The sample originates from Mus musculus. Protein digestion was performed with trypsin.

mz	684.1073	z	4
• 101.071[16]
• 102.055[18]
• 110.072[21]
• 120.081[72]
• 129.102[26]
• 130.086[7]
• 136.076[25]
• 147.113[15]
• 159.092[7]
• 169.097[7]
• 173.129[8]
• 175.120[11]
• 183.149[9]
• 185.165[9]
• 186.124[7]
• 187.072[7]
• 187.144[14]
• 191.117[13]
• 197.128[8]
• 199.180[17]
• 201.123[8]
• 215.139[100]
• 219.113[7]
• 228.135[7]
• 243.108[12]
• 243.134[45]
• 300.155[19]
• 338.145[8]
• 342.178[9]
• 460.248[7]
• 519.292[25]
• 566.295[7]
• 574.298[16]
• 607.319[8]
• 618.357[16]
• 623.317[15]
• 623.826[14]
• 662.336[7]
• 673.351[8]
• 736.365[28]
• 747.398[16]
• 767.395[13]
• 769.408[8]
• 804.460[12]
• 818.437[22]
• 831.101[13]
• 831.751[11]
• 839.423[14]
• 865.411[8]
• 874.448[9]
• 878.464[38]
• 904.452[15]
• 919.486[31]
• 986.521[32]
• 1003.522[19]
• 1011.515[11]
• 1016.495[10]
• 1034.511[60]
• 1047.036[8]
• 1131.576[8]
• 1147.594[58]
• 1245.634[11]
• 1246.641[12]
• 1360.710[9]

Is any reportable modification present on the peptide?
None to report.

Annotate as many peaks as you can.
147.11 is y1 +K, 618.36 is y5, 747.40 is y6 +E, 818.44 is y7 +A, 919.49 is y8 +T, 460.25 is y8++, 1034.51 is y9 +D, 1147.59 is y10 +L, 574.30 is y10++, 1360.71 is y12 +NV, 878.46 is y16++, 1011.52 is y18++ +HE, 1047.04 is y19++ +A, 831.10 is y23+++, 243.13 is b2 +LE, 300.16 is b3 +G, 1245.63 is b12, 129.10 is y1-H2O, 130.09 is y1-NH3, 1016.50 is y9-H2O, 736.37 is y13-NH3++, 215.14 is a2, 169.10 is internal PA, 173.13 is internal SL-CO, 187.07 is internal EG, 201.12 is internal SL, 228.14 is internal VQ, 243.11 is internal QN, 338.15 is internal AHE, 342.18 is internal VQN, 101.07 is imm Q, 102.06 is imm E, 110.07 is imm H, 1246.64 is b12 isotope

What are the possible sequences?
1. LEGELVAHEPAVQNVLDTAESLRDK | 99%